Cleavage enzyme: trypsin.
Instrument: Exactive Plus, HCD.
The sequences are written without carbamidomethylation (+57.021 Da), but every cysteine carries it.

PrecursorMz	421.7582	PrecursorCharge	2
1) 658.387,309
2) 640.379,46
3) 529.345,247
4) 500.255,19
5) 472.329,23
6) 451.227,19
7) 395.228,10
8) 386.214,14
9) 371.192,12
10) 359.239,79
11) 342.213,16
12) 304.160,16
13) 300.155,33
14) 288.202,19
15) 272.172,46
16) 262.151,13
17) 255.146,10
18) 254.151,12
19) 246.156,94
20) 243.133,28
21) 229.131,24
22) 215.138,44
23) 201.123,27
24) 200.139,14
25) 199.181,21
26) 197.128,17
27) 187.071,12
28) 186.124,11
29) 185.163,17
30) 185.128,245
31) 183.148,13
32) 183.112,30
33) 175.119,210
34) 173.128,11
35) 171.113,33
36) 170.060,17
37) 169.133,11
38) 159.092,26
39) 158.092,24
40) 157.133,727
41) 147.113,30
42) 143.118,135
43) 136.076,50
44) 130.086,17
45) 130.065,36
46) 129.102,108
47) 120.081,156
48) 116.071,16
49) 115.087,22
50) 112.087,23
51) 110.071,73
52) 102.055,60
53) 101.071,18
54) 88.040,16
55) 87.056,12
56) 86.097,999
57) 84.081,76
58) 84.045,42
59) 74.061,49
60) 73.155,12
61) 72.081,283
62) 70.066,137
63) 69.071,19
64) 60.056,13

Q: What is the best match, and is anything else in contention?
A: {"ALEGLLAR": "99%"}

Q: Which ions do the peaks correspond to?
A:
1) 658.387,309 y(6)
2) 640.379,46 y(6)-H2O
3) 529.345,247 y(5)
4) 500.255,19 unknown
5) 472.329,23 y(4)
6) 451.227,19 unknown
7) 395.228,10 unknown
8) 386.214,14 unknown
9) 371.192,12 b(4)
10) 359.239,79 y(3)
11) 342.213,16 y(3)-NH3
12) 304.160,16 unknown
13) 300.155,33 internal LEG
14) 288.202,19 unknown
15) 272.172,46 unknown
16) 262.151,13 unknown
17) 255.146,10 unknown
18) 254.151,12 unknown
19) 246.156,94 y(2)
20) 243.133,28 internal LE
21) 229.131,24 y(2)-NH3
22) 215.138,44 internal LE-CO
23) 201.123,27 unknown
24) 200.139,14 unknown
25) 199.181,21 unknown
26) 197.128,17 unknown
27) 187.071,12 internal EG
28) 186.124,11 unknown
29) 185.163,17 unknown
30) 185.128,245 b(2)
31) 183.148,13 unknown
32) 183.112,30 unknown
33) 175.119,210 y(1)
34) 173.128,11 unknown
35) 171.113,33 internal GL
36) 170.060,17 unknown
37) 169.133,11 unknown
38) 159.092,26 unknown
39) 158.092,24 y(1)-NH3
40) 157.133,727 a(2)
41) 147.113,30 unknown
42) 143.118,135 internal GL-CO
43) 136.076,50 unknown
44) 130.086,17 unknown
45) 130.065,36 unknown
46) 129.102,108 unknown
47) 120.081,156 unknown
48) 116.071,16 unknown
49) 115.087,22 unknown
50) 112.087,23 Imm-R-NH3
51) 110.071,73 unknown
52) 102.055,60 Imm-E
53) 101.071,18 unknown
54) 88.040,16 unknown
55) 87.056,12 unknown
56) 86.097,999 Imm-L/I
57) 84.081,76 unknown
58) 84.045,42 Imm-E-H2O
59) 74.061,49 unknown
60) 73.155,12 unknown
61) 72.081,283 unknown
62) 70.066,137 unknown
63) 69.071,19 unknown
64) 60.056,13 unknown

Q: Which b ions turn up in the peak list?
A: b2 and b4.

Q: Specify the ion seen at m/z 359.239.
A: m/z 359.239 is y(3): the last 3 residues (LAR), charge 1+.

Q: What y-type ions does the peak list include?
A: y1, y2, y3, y4, y5 and y6.